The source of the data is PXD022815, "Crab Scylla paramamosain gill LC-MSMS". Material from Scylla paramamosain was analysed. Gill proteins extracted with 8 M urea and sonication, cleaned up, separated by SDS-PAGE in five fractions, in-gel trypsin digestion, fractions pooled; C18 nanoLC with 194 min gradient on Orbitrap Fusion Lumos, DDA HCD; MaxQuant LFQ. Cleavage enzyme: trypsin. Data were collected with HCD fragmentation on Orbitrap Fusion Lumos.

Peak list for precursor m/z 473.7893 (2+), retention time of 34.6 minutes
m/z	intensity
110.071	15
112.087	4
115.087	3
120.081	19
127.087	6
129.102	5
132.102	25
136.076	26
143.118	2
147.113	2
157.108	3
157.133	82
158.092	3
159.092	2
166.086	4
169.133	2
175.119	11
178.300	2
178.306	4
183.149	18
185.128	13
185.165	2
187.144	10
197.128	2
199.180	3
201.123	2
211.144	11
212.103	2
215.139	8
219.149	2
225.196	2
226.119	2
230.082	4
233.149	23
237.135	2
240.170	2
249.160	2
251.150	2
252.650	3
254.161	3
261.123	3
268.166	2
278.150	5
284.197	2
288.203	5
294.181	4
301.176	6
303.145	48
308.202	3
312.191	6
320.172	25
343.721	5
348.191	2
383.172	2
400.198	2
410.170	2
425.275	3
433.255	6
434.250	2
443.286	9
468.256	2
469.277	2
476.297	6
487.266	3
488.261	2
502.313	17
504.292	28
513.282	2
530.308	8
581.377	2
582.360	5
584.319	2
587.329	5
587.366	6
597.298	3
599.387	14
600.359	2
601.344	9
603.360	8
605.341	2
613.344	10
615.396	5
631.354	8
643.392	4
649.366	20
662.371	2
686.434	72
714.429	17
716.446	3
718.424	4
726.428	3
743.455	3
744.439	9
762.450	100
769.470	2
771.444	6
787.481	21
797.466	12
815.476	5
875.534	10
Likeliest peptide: ALYRPITL [near certain, 99%]
Modifications: none | Calculated mass: 945.5648 Da | Cleavages seen: 7 of 7 | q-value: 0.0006 | Source protein: Transferrin-like domain-containing protein (O3P69_000894, A0AAW0UVA1) | Protein positions: 184-191 | Termini: one end was not made by the enzyme
Assigned peaks:
ion	m/z
y1	132.10
y2	233.15
y4	443.29
y5	599.39
y6	762.45
y7	875.53
b2	185.13
b3	348.19
b4	504.29
b4^2	252.65
b5	601.34
b5^2	301.18
b6	714.43
b7	815.48
y2-H2O	215.14
y4-H2O	425.28
y5-H2O	581.38
y5-NH3	582.36
y6-H2O	744.44
b4-NH3	487.27
b5-NH3	584.32
b7-H2O	797.47
a2	157.13
a4	476.30
a6	686.43
a7	787.48
internal-PI-CO	183.15
internal-PI	211.14
internal-RP	254.16
internal-PIT-H2O	294.18
internal-PIT	312.19
internal-YR	320.17
internal-LYR	433.26
internal-LYRP	530.31
immonium R-NH3	112.09
immonium Y	136.08